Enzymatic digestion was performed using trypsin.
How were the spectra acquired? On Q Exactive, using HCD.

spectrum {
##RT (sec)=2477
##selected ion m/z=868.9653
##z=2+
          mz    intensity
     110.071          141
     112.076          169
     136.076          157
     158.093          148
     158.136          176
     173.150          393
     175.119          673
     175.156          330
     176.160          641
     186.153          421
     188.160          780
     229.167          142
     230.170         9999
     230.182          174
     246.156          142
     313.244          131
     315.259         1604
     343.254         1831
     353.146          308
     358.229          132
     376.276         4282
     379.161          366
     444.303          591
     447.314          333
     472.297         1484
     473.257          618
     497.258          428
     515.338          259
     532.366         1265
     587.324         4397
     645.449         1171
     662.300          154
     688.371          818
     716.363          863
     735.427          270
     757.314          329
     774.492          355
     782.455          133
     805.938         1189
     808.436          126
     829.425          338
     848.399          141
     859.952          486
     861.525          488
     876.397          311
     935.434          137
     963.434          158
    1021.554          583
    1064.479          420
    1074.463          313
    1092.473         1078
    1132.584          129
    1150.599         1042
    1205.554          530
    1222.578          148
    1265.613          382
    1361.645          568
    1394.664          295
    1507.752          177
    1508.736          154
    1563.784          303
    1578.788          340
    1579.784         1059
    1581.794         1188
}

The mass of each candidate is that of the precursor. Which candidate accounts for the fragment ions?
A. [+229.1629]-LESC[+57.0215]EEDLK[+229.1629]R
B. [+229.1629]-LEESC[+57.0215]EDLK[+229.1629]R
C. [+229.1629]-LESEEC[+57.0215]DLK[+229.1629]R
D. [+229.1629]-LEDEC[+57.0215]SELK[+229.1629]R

[+229.1629]-LEDEC[+57.0215]SELK[+229.1629]R, choice D. The counts of b and y ions that match are 9 for A, 10 for B, 9 for C and 16 for D.

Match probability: 0.99
Ion assignments: 158.093 y1-17, 175.119 y1, 230.170 cleaved tag, 315.259 a1, 343.254 b1, 444.303 a2, 472.297 b2, 587.324 b3, 645.449 y3, 688.371 a4, 716.363 b4, 774.492 y4, 848.399 a5, 859.952 prec-18^2+, 861.525 y5, 876.397 b5, 935.434 a6, 963.434 b6, 1021.554 y6, 1064.479 a7, 1074.463 b7-18, 1092.473 b7, 1132.584 y7-18, 1150.599 y7, 1205.554 b8, 1265.613 y8, 1394.664 y9